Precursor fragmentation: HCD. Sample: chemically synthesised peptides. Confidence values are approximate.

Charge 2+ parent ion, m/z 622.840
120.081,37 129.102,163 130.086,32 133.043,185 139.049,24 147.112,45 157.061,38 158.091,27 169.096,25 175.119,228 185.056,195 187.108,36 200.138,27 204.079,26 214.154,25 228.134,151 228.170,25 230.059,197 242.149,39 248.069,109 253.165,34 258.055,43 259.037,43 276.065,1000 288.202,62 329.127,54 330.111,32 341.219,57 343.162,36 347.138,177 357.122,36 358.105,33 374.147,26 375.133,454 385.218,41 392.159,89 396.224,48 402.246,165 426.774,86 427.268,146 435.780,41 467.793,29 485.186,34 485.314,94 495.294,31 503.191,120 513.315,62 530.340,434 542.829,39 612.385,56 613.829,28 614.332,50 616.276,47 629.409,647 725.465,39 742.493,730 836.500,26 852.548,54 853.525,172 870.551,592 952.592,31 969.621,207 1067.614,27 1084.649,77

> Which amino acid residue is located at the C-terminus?
Arginine [R].

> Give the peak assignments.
[(175.119, "y(1) +R"), (288.202, "y(2) +L"), (402.246, "y(3) +N"), (530.340, "y(4) +K"), (629.409, "y(5) +V"), (742.493, "y(6) +L"), (870.551, "y(7) +Q"), (435.780, "y(7)(2+)"), (969.621, "y(8) +V"), (485.314, "y(8)(2+)"), (1084.649, "y(9) +D"), (542.829, "y(9)(2+)"), (276.065, "b(2) +C[Carbamidomethyl]D"), (375.133, "b(3) +V"), (503.191, "b(4) +Q"), (616.276, "b(5) +L"), (158.091, "y(1)-NH3"), (385.218, "y(3)-NH3"), (513.315, "y(4)-NH3"), (612.385, "y(5)-NH3"), (725.465, "y(6)-NH3"), (853.525, "y(7)-NH3"), (427.268, "y(7)-NH3(2+)"), (952.592, "y(8)-NH3"), (1067.614, "y(9)-NH3"), (258.055, "b(2)-H2O"), (357.122, "b(3)-H2O"), (485.186, "b(4)-H2O"), (133.043, "a(1)"), (248.069, "a(2)"), (347.138, "a(3)"), (614.332, "precursor-NH3(2+)"), (200.138, "int VQ-CO"), (214.154, "int QL-CO"), (228.134, "int VQ"), (228.170, "int VK"), (242.149, "int QL"), (341.219, "int VQL"), (343.162, "int DVQ")]

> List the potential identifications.
C[Carbamidomethyl]DVQLVKNLR
Estimated probability: 99%

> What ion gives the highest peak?
m/z 276.065 corresponds to b(2), i.e. the first 2 residues (CD), charge 1+.

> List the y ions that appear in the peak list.
y1, y2, y3, y4, y5, y6, y7, y8 and y9.